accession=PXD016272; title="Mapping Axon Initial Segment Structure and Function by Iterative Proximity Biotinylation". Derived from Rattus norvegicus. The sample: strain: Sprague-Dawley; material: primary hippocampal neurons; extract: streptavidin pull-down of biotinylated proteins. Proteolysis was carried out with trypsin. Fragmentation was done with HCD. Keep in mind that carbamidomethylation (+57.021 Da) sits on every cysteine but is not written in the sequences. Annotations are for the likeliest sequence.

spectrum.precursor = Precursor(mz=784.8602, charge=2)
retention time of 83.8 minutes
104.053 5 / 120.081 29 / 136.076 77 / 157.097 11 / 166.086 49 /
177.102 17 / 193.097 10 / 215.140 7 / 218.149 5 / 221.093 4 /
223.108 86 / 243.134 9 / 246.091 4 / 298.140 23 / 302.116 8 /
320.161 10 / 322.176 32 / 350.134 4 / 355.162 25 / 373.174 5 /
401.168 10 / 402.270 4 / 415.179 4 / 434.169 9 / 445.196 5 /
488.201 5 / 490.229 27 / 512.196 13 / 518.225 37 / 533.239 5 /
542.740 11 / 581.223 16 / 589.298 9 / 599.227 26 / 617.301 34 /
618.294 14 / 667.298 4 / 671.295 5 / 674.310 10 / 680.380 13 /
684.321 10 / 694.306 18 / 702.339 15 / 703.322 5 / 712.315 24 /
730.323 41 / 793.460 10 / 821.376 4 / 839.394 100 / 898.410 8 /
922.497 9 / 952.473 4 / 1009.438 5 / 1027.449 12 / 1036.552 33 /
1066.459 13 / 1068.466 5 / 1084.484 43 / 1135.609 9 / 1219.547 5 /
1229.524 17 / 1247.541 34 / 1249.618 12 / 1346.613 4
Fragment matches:
166.086: y(1) +F
223.108: y(2) +G
322.176: y(3) +V
671.295: y(6) +EGY
839.394: y(8) +PA
952.473: y(9) +L
243.134: b(2) +EL
415.179: b(4) +GD
730.323: b(7) +DSL
898.410: b(9) +PA
1027.449: b(10) +E
1084.484: b(11) +G
1247.541: b(12) +Y
1346.613: b(13) +V
821.376: y(8)-H2O
512.196: b(5)-H2O
599.227: b(6)-H2O
712.315: b(7)-H2O
1009.438: b(10)-H2O
1066.459: b(11)-H2O
1229.524: b(12)-H2O
215.140: a(2)
1219.547: a(12)
157.097: int(VG)
193.097: int(GY-CO)
221.093: int(GY)
298.140: int(PAE)
320.161: int(GYV)
350.134: int(EGY)
355.162: int(PAEG)
401.168: int(LGDD)
518.225: int(PAEGY)
120.081: imm F
136.076: imm Y
Shortlist:
1) ELGDDSLPAEGYVGF, 99%
Modifications: none; Calculated mass: 1567.7042 Da; Error: +1.0 ppm; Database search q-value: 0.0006; Measured neutral mass: 1567.706 Da; Peptide ends: one end was not made by the enzyme